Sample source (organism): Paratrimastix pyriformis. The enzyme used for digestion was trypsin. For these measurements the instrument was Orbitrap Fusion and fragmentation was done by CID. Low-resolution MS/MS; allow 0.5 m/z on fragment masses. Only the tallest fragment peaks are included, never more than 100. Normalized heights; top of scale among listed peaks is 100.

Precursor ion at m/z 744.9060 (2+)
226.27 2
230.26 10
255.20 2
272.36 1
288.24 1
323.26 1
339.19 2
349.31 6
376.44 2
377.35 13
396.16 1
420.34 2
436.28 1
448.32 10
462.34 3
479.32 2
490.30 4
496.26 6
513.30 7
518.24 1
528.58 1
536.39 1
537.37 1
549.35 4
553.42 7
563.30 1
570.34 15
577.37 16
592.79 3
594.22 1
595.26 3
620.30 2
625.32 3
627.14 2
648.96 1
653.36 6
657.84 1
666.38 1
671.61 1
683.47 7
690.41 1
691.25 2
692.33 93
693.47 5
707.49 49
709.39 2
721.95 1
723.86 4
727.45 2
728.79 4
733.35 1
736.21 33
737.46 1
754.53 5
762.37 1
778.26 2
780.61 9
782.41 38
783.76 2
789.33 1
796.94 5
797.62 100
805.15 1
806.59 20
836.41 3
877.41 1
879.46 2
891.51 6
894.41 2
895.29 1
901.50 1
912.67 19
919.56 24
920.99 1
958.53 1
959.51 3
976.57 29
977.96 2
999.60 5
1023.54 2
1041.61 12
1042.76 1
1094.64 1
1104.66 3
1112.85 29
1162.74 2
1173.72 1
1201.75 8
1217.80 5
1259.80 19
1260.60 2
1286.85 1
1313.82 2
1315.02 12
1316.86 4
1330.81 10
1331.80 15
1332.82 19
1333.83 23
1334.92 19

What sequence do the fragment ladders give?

With a charge of 2+, the precursor at m/z 744.9060 amounts to 1487.797 Da as a neutral molecule.

The y-ion series, read from the C-terminus, with a start of 19.018 (water plus a proton):
y 513.30: +494.28 = a gap (could be H + K(+229.16), in either order)
y 570.34: +57.04 = G
y 683.47: +113.13 = L/I
y 797.62: +114.15 = N
y 912.67: +115.05 = D
y 1041.61: +128.94 = E
y 1112.85: +71.24 = A
Delta (MH+ - last y): 375.95 = F with the terminal +229.16

b ions in order from the N-terminus, measured from a proton (1.007):
b1 377.35: +376.34 = F with the terminal +229.16
b2 448.32: +70.97 = A
b3 577.37: +129.05 = E
b4 692.33: +114.96 = D
b5 806.59: +114.26 = N
b6 919.56: +112.97 = L/I
b7 976.57: +57.01 = G
b9 1201.75: +225.18 = a gap (could be P + Q, in either order)
b10 1315.02: +113.27 = L/I
From the last b ion to the whole peptide (MH+, less water): 155.77 = R

Together the steps give [TMT6plex]-FAEDNLG(225.18 Da)LR, with each open stretch written as its mass. Read L as L or I.

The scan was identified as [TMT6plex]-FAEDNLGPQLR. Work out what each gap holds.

225.18 Da is PQ, whose residues add up to 225.111.
Peptide mass: 1487.794 Da (calculated).

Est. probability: 99%
What each peak is:
y7+	797.62
b4+	692.33
prec-H2O++	736.21
b7+	976.57
y10+	1112.85
b6+	919.56
b5+	806.59
y8+	912.67
b3+	577.37
y5+	570.34
b1+	377.35
b10+	1315.02
y9+	1041.61
b2+	448.32
y7-NH3+	780.61
b9+	1201.75
y6+	683.47
y5-NH3+	553.42
y4+	513.30
a1+	349.31
a6+	891.51
y4-NH3+	496.26
b4+ 13C	693.47
a3+	549.35
b7-NH3+	959.51
a2+	420.34
y9+ 13C	1042.76